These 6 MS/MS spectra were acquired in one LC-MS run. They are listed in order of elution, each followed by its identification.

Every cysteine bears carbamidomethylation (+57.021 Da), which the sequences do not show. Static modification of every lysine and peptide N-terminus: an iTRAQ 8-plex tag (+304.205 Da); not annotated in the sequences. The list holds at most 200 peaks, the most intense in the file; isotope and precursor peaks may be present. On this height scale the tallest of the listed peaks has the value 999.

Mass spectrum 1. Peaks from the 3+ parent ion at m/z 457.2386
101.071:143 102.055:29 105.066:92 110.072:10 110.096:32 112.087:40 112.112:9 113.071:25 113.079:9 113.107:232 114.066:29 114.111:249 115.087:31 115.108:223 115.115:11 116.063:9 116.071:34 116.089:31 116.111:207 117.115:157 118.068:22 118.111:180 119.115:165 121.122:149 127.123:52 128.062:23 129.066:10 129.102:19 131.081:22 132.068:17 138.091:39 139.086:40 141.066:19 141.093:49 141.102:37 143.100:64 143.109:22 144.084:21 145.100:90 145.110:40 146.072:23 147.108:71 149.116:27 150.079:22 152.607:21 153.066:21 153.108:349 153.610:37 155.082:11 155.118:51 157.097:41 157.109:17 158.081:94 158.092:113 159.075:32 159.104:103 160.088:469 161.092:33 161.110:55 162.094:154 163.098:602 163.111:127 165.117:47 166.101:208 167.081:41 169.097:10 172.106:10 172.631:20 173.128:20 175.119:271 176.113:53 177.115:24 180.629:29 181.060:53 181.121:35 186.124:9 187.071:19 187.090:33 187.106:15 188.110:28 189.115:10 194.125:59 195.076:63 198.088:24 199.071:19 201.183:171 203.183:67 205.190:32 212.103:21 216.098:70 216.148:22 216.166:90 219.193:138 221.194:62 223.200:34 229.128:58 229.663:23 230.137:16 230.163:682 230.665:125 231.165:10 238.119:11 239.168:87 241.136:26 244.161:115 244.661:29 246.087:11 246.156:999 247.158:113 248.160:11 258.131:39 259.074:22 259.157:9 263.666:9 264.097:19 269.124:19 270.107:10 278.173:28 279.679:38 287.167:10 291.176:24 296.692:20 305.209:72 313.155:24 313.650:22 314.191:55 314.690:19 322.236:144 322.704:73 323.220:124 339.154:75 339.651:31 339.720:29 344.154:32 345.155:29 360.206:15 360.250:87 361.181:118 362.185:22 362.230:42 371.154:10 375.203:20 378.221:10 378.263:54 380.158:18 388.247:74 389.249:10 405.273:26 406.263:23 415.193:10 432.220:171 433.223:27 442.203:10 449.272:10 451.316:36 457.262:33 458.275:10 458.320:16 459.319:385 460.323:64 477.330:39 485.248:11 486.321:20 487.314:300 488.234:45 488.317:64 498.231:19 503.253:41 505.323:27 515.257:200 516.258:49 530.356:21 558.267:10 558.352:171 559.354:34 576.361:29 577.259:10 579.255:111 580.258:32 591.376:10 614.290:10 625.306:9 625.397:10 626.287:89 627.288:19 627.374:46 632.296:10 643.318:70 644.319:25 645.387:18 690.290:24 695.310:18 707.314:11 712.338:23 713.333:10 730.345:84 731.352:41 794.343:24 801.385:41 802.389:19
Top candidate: TVASQM[+15.9949]ADAR [almost certain, 99%]
Order taken from the database: none
Peak labels:
ion	m/z
immonium Q	101.071
immonium R-NH3	112.087
reporter	113.107
reporter	114.111
reporter	115.108
reporter	115.115
reporter	116.111
reporter	117.115
reporter	118.111
reporter	119.115
reporter	121.122
y1-H2O	157.109
y1-NH3	158.092
y1	175.119
y2-NH3	229.128
y2	246.156
y2 M+1	247.158
y2 M+2	248.160
tag ion	305.209
y3-NH3	344.154
y3	361.181
y3 M+1	362.185
a1	378.263
b1	406.263
y4-NH3	415.193
y4	432.220
y4 M+1	433.223
a2	477.330
b2-H2O	487.314
b2-H2O M+1	488.317
b2	505.323
y5-CH4SO	515.257
y5-CH4SO M+1	516.258
b3-H2O	558.352
b3-H2O M+1	559.354
b3	576.361
y5	579.255
y5 M+1	580.258
y6-CH4SO	643.318
y6-CH4SO M+1	644.319
b4-H2O	645.387
y6-NH3	690.290
y6	707.314
y7-CH4SO	730.345
y7-CH4SO M+1	731.352
y7	794.343
y8-CH4SO	801.385
y8-CH4SO M+1	802.389

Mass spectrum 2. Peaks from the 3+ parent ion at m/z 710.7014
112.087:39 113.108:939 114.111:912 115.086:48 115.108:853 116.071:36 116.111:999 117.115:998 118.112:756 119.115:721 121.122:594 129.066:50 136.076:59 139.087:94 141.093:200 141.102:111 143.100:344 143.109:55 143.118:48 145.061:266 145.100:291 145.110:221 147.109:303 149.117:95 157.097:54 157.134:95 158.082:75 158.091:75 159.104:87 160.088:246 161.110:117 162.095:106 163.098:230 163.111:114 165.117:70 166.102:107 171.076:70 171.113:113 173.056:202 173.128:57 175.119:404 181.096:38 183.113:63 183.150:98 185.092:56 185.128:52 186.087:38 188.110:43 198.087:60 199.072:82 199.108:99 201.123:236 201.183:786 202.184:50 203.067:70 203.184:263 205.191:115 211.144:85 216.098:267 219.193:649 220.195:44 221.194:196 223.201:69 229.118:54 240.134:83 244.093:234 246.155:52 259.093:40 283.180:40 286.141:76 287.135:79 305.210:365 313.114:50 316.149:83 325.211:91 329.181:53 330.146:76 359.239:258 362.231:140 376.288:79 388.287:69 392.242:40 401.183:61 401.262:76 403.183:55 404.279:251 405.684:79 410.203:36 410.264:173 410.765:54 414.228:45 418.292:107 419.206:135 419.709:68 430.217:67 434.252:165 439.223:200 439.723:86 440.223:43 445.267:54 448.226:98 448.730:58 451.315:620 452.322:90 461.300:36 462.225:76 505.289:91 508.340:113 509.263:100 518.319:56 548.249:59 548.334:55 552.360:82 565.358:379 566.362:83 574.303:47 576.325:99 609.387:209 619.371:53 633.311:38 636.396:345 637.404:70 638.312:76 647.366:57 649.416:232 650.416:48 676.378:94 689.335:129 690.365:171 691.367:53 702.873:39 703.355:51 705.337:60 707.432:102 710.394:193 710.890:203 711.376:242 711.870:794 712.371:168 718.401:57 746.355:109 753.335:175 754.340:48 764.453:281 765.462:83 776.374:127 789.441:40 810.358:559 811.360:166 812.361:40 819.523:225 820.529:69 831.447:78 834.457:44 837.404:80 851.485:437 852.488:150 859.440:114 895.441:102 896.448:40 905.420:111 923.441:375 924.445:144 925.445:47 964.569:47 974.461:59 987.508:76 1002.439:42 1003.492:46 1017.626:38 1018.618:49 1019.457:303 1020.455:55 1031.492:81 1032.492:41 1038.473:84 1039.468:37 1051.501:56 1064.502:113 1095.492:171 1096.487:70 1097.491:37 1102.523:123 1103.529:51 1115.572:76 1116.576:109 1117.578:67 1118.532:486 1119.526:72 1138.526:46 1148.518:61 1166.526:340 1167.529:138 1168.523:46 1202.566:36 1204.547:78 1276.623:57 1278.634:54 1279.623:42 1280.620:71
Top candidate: EAANM[+15.9949]VDLDSDPTK [highly likely, 85%]
Order taken from the database: V6-D7, L8-D11
Peak labels:
ion	m/z
reporter	113.108
reporter	114.111
reporter	115.108
reporter	116.111
reporter	117.115
reporter	118.112
reporter	119.115
reporter	121.122
tag ion	305.210
y3++	325.211
b1	434.252
y1	451.315
y1 M+1	452.322
b2	505.289
a3	548.334
y2	552.360
b3	576.325
y3	649.416
y3 M+1	650.416
b4	690.365
b4 M+1	691.367
y5-NH3	834.457
b5	837.404
b7	1051.501

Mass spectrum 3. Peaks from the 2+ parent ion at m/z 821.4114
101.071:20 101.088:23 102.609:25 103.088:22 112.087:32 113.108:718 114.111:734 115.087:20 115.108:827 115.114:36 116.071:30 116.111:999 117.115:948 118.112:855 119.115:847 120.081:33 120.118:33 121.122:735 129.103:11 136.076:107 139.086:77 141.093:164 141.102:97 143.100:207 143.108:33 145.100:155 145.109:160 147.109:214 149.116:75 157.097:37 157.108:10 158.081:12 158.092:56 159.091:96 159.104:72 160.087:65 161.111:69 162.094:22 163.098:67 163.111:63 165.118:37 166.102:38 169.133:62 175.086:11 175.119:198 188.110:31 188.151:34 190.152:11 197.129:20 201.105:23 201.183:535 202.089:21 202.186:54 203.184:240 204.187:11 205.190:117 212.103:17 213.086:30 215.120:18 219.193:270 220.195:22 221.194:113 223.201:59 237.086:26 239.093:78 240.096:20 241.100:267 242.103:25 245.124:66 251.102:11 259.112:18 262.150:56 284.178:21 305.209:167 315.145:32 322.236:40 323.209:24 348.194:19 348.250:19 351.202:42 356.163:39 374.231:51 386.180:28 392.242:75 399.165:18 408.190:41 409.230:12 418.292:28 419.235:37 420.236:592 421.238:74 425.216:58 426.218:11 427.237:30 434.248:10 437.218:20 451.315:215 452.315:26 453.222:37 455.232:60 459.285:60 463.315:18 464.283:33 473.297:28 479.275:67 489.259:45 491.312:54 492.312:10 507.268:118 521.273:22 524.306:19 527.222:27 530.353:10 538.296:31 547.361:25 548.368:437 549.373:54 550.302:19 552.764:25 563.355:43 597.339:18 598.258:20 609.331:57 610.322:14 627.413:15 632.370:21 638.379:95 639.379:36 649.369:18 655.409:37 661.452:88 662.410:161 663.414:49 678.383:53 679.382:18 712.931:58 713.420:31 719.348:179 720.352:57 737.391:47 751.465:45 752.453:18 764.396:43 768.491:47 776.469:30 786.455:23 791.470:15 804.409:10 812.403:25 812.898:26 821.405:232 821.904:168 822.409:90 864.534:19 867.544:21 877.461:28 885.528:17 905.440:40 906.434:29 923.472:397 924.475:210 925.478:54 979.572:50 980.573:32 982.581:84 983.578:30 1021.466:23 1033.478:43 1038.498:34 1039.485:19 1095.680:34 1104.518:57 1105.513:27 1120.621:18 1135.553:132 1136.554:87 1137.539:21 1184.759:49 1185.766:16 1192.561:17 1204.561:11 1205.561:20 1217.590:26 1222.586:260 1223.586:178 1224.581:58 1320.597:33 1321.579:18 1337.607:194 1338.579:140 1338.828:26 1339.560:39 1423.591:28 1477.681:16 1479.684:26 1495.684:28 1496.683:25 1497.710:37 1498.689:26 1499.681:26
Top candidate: DSPDWQALYSR [almost certain, 99%]
Order taken from the database: none
Peak labels:
ion	m/z
immonium Q	101.071
immonium R-NH3	112.087
reporter	113.108
reporter	114.111
reporter	115.108
reporter	115.114
reporter	116.111
reporter	117.115
reporter	118.112
reporter	119.115
reporter	120.118
reporter	121.122
immonium Y	136.076
y1-H2O	157.108
y1-NH3	158.092
immonium W	159.091
y1	175.119
y2-NH3	245.124
y2	262.150
tag ion	305.209
internal WQA	386.180
a1	392.242
internal PDW	399.165
y3-NH3	408.190
b1	420.236
b1 M+1	421.238
y3	425.216
y3 M+1	426.218
a2	479.275
b2-H2O	489.259
b2	507.268
y4-NH3	521.273
internal PDWQ	527.222
y4	538.296
internal PDWQA	598.258
y5	609.331
b4	719.348
b4 M+1	720.352
y6	737.391
parent-H2O++	812.403
parent-H2O++ M+1	812.898
parent++	821.405
parent++ M+1	821.904
parent++ M+2	822.409
b5	905.440
y7	923.472
y7 M+1	924.475
y7 M+2	925.478
y8-NH3	1021.466
b6	1033.478
y8	1038.498
b7	1104.518
b7 M+1	1105.513
y9	1135.553
y9 M+1	1136.554
y10-H2O	1204.561
y10-NH3	1205.561
b8	1217.590
y10	1222.586
y10 M+1	1223.586
y10 M+2	1224.581

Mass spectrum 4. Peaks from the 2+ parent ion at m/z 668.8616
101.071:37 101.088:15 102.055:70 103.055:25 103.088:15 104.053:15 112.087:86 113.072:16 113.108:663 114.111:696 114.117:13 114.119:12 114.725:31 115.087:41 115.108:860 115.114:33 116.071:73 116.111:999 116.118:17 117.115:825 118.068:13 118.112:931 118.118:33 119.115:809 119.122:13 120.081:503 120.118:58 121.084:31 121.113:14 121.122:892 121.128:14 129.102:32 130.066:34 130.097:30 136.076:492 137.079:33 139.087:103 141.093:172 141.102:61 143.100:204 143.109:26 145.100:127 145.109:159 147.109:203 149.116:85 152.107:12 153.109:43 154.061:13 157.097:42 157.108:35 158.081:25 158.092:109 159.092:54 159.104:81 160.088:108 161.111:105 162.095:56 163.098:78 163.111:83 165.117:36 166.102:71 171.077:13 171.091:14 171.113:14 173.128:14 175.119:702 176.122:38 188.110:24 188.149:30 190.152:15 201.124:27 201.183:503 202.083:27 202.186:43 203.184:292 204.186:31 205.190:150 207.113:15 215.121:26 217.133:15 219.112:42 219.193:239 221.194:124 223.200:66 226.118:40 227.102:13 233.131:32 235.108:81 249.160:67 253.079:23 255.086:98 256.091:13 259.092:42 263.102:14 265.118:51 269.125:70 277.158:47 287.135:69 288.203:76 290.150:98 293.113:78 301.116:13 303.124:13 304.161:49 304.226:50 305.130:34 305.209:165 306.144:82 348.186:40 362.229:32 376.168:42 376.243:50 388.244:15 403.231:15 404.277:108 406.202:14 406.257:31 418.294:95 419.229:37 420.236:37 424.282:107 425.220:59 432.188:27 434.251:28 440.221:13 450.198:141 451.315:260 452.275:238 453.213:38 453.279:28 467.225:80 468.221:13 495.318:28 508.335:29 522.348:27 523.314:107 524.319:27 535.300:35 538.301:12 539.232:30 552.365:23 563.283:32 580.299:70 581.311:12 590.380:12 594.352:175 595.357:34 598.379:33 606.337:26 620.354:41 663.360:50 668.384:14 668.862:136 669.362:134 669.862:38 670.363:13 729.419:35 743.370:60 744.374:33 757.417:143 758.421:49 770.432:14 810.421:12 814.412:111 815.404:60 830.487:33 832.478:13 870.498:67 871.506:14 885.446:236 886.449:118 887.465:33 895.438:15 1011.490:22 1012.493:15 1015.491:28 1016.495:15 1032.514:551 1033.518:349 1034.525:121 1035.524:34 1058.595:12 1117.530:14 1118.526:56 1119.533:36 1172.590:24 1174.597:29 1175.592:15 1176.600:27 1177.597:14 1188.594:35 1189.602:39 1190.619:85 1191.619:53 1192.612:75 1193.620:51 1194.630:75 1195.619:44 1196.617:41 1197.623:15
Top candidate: FAAYLYER [almost certain, 99%]
Order taken from the database: none
Peak labels:
ion	m/z
immonium E	102.055
immonium R-NH3	112.087
reporter	113.108
reporter	114.111
reporter	114.117
reporter	114.119
reporter	115.108
reporter	115.114
reporter	116.111
reporter	116.118
reporter	117.115
reporter	118.112
reporter	118.118
reporter	119.115
reporter	119.122
reporter	120.118
reporter	121.113
reporter	121.122
immonium Y	136.076
immonium Y M+1	137.079
y1-H2O	157.108
y1-NH3	158.092
y1	175.119
y1 M+1	176.122
y2-NH3	287.135
y2	304.161
internal AAY	306.144
internal AAYL	419.229
a1	424.282
y3-NH3	450.198
b1	452.275
b1 M+1	453.279
y3	467.225
a2	495.318
b2	523.314
b2 M+1	524.319
y4-NH3	563.283
y4	580.299
b3	594.352
b3 M+1	595.357
parent++	668.862
parent++ M+1	669.362
parent++ M+2	669.862
parent++ M+3	670.363
a4	729.419
y5	743.370
y5 M+1	744.374
b4	757.417
b4 M+1	758.421
y6	814.412
b5	870.498
b5 M+1	871.506
y7	885.446
y7 M+1	886.449

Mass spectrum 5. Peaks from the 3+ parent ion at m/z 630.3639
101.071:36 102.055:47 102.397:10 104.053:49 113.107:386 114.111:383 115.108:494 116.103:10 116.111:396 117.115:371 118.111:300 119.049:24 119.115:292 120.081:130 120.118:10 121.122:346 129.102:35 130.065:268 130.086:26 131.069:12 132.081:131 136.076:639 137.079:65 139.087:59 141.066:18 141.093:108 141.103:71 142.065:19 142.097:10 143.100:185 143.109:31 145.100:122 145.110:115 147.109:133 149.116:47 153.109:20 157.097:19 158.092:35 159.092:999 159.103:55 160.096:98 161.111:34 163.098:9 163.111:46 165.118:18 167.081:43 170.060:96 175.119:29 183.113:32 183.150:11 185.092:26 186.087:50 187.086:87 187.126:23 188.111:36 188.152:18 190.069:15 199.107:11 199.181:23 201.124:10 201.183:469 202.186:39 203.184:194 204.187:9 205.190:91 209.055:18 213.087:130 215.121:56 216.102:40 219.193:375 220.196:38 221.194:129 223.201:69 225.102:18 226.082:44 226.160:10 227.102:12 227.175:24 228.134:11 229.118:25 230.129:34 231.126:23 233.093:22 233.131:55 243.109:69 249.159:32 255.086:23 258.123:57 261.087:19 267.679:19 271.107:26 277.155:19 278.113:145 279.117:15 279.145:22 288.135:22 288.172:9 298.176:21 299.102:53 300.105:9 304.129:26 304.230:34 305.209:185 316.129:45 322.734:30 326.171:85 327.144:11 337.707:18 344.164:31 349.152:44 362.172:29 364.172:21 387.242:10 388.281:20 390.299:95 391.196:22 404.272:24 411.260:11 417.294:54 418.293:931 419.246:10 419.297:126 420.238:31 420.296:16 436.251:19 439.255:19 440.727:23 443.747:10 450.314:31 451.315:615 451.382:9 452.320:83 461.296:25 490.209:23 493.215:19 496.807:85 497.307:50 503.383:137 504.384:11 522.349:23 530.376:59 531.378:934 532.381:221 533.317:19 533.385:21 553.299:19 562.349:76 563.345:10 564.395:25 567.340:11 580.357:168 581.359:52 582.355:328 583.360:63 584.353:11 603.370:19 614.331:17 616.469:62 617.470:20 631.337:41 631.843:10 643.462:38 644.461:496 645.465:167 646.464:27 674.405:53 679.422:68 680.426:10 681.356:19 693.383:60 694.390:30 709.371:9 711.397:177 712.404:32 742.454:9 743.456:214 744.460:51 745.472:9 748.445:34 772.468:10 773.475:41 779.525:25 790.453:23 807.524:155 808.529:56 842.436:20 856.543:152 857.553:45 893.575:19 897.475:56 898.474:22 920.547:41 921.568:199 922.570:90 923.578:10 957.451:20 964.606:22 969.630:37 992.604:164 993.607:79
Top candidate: LLLYNAWEMK [almost certain, 99%]
Order taken from the database: none
Peak labels:
ion	m/z
immonium E	102.055
immonium M	104.053
reporter	113.107
reporter	114.111
reporter	115.108
reporter	116.103
reporter	116.111
reporter	117.115
reporter	118.111
reporter	119.115
reporter	120.118
reporter	121.122
immonium Y	136.076
immonium Y M+1	137.079
internal NA-CO	158.092
immonium W	159.092
immonium W M+1	160.096
internal NA	186.087
internal LL-CO	199.181
y1++	226.160
internal LL	227.175
internal AW-CO	230.129
internal EM-CO	233.093
internal LY-CO	249.159
internal AW	258.123
internal EM	261.087
internal LY	277.155
internal YN	278.113
internal YN M+1	279.117
internal WE-CO	288.135
tag ion	305.209
internal WE	316.129
a1	390.299
internal LYN	391.196
b1	418.293
b1 M+1	419.297
b1 M+2	420.296
y4-NH3++	440.727
y1	451.315
y1 M+1	452.320
a2	503.383
a2 M+1	504.384
b2	531.378
b2 M+1	532.381
b2 M+2	533.385
y2	582.355
y2 M+1	583.360
a3	616.469
a3 M+1	617.470
b3	644.461
b3 M+1	645.465
b3 M+2	646.464
y3-H2O	693.383
y3-H2O M+1	694.390
y3	711.397
y3 M+1	712.404
a4	779.525
b4	807.524
b4 M+1	808.529
a5	893.575
y4	897.475
y4 M+1	898.474
b5	921.568
b5 M+1	922.570
b5 M+2	923.578
a6	964.606
b6	992.604
b6 M+1	993.607

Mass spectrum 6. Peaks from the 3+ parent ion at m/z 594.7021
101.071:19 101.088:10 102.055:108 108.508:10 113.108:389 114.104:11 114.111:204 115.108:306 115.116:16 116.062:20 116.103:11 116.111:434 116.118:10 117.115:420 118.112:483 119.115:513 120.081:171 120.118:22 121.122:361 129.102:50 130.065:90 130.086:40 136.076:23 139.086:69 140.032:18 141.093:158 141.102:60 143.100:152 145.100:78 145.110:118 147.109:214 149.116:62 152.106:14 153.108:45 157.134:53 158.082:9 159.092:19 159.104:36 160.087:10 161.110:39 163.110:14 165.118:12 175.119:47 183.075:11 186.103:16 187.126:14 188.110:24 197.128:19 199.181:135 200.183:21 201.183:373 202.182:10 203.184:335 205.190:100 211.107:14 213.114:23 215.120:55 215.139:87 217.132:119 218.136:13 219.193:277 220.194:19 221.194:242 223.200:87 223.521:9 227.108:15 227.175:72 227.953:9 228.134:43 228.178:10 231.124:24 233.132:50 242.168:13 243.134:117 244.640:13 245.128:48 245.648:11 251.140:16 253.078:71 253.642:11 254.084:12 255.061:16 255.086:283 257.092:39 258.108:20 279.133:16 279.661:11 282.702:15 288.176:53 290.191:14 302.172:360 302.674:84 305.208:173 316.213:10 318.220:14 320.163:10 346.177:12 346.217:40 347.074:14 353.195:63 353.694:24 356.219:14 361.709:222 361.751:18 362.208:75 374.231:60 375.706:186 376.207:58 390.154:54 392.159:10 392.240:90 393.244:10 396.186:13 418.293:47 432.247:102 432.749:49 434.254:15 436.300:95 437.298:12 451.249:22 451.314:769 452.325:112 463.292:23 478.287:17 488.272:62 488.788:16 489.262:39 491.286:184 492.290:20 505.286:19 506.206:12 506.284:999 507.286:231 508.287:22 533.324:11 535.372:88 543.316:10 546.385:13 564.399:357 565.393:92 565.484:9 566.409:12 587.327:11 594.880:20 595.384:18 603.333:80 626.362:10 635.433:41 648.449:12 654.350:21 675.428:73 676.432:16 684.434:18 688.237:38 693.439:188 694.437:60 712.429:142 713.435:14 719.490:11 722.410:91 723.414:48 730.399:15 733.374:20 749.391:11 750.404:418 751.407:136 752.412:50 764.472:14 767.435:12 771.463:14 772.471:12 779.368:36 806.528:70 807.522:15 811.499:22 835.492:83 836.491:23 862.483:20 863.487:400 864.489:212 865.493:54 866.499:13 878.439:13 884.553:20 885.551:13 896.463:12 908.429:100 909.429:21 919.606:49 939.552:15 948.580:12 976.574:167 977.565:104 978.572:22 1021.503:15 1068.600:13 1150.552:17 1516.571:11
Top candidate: SNPFLLIELK [almost certain, 99%]
Order taken from the database: none
Peak labels:
ion	m/z
immonium E	102.055
reporter	113.108
reporter	114.104
reporter	114.111
reporter	115.108
reporter	115.116
reporter	116.103
reporter	116.111
reporter	116.118
reporter	117.115
reporter	118.112
reporter	119.115
reporter	120.118
reporter	121.122
y2++	282.702
tag ion	305.208
b1	392.240
b1 M+1	393.244
y1	451.314
a2	478.287
b2-H2O	488.272
b2-NH3	489.262
b2	506.284
b2 M+1	507.286
b2 M+2	508.287
y2-H2O	546.385
y2	564.399
b3	603.333
y3-H2O	675.428
y3-H2O M+1	676.432
y3	693.439
y3 M+1	694.437
a4	722.410
a4 M+1	723.414
b4-NH3	733.374
b4	750.404
b4 M+1	751.407
b4 M+2	752.412
y4	806.528
a5	835.492
a5 M+1	836.491
b5	863.487
b5 M+1	864.489
b5 M+2	865.493
b5 M+3	866.499
y5	919.606
a6	948.580
b6	976.574

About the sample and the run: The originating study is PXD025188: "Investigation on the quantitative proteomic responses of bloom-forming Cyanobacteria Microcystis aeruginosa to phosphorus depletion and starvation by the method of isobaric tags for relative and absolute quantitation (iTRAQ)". Sample organism: Microcystis aeruginosa. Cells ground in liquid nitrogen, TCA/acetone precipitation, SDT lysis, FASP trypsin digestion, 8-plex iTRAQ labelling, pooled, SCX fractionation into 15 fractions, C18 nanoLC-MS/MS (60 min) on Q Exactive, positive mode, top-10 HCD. Recorded for this sample: strain: FACHB-905; material: cells; medium: BG-11 with varied phosphorus; time: 7 days; mixed conditions: phosphorus 5.4 mg/L (2 replicates), 0.054 mg/L (3 replicates), 0 mg/L (3 replicates); fraction: SCX fraction 5. Proteolytic enzyme: trypsin. Instrument: Q Exactive HF, HCD.